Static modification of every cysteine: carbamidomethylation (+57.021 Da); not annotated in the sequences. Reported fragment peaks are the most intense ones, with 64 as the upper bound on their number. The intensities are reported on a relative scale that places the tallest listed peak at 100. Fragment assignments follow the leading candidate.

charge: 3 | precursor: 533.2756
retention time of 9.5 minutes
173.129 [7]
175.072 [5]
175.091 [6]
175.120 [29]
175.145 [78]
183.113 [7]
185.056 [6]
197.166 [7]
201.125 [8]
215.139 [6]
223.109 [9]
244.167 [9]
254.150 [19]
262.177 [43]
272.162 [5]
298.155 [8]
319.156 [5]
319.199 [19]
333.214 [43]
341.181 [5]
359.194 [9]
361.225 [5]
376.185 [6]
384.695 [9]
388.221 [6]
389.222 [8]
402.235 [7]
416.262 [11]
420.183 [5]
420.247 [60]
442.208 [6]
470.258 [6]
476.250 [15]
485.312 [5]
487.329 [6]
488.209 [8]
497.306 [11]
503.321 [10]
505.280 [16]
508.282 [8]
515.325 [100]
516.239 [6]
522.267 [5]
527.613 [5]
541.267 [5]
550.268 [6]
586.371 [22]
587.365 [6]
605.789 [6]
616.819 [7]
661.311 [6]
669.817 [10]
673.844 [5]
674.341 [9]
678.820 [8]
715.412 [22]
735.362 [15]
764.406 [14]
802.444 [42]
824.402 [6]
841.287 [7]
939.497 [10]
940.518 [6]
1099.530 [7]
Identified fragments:
y1 175.120
y3 416.262
b7²⁺ 442.208
y8²⁺ 470.258
y4 515.325
y9-H2O²⁺ 541.267
y9²⁺ 550.268
y5 586.371
y10-NH3²⁺ 605.789
y11-H2O²⁺ 669.817
y11²⁺ 678.820
y6 715.412
y12²⁺ 735.362
y7 802.444
y8 939.497
y9 1099.530
Interpretation: KLEQCHSEAVLQR - very strong
Elemental formula: C66H112N22O22S
Mass error: +0.5 ppm
Intensity explained: 35%
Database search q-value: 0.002
Observed mass: 1596.805 Da
Residues whose order the peaks leave open: E3-Q4, L11-Q12

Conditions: The biological material was derived from Mustela nigripes. Conditions of this sample: material: semen (pooled by diet group); method: C18 nanoLC 60 min, Orbitrap Exploris 480, data-dependent acquisition. The proteins were cleaved with trypsin.